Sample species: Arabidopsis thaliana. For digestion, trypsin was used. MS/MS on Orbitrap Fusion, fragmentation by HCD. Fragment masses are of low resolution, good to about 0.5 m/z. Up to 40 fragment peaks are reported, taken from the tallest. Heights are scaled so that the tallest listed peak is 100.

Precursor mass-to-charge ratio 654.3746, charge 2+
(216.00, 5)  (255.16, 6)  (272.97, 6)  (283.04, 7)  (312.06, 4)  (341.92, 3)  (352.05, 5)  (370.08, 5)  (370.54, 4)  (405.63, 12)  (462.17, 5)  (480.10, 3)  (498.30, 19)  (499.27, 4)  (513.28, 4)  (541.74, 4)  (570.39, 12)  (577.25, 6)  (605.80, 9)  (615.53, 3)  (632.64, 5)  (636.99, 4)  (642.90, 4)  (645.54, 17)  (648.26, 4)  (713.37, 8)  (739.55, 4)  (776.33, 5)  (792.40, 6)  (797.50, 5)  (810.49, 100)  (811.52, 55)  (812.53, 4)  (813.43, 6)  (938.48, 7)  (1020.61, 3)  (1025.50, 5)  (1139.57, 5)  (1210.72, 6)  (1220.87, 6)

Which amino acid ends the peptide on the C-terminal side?
Arginine [R].

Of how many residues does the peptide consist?
The peptide has 13 residues.

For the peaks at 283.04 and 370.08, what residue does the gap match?
The separation is 87.04, consistent with serine (S) at residue mass 87.03.

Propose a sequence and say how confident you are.
PAGGSKPPTVQIR [almost certain, 99%]

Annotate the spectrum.
- 713.37: y6
- 810.49: y7
- 405.63: y7^2
- 938.48: y8
- 1025.50: y9
- 513.28: y9^2
- 541.74: y10^2
- 1139.57: y11
- 570.39: y11^2
- 1210.72: y12
- 605.80: y12^2
- 283.04: b4
- 370.08: b5
- 1020.61: b11
- 792.40: y7-18
- 352.05: b5-18
- 480.10: b6-18
- 577.25: b7-18
- 776.33: b9-17
- 255.16: a4
- 498.30: b6 or y4-17
- 645.54: precursor-18^2
- 811.52: y7 iso1

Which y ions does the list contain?
y6, y7, y8, y9, y10, y11 and y12.